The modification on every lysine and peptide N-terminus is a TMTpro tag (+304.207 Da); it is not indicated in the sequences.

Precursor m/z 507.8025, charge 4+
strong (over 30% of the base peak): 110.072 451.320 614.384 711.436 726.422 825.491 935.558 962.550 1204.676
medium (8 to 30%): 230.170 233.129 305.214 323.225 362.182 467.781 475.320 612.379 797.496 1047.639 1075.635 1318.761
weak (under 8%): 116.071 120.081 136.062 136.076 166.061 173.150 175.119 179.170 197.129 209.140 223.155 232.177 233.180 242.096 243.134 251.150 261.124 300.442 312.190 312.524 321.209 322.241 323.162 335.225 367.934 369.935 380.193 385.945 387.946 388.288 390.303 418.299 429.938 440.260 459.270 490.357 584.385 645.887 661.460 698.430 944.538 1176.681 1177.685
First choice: IGHNVHLELPYK
Confidence: 99%
Close rivals: none
PTMs: only the fixed ones
Elemental formula: C82[13C]14H152N20[15N]4O23
Share of listed intensity explained: 82%
Cleavages seen: 11 of 11
Labelled peaks: {"imm H": 110.07, "imm Y": 136.08, "internal-HL-CO": 223.16, "internal-PY-CO": 233.13, "internal-LE": 243.13, "internal-HL": 251.15, "internal-PY": 261.12, "intact tag": 305.21, "internal-HLE-H2O": 362.18, "internal-HLE": 380.19, "a1": 390.30, "b1": 418.30, "y1": 451.32, "b2": 475.32, "a3": 584.39, "b3": 612.38, "y2": 614.38, "a4": 698.43, "y3": 711.44, "b4": 726.42, "a5": 797.50, "b5": 825.49, "y5-H2O": 935.56, "b6-H2O": 944.54, "b6": 962.55, "a7": 1047.64, "b7": 1075.64, "a8": 1176.68, "b8": 1204.68}

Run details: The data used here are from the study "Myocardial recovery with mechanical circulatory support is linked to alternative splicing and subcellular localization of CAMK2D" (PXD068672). The sample originates from Homo sapiens. The proteins had been digested by trypsin. The instrument in this experiment was Q Exactive HF-X. The peak lists were processed by MaxQuant, which moves fragments of known charge to their 1+ m/z.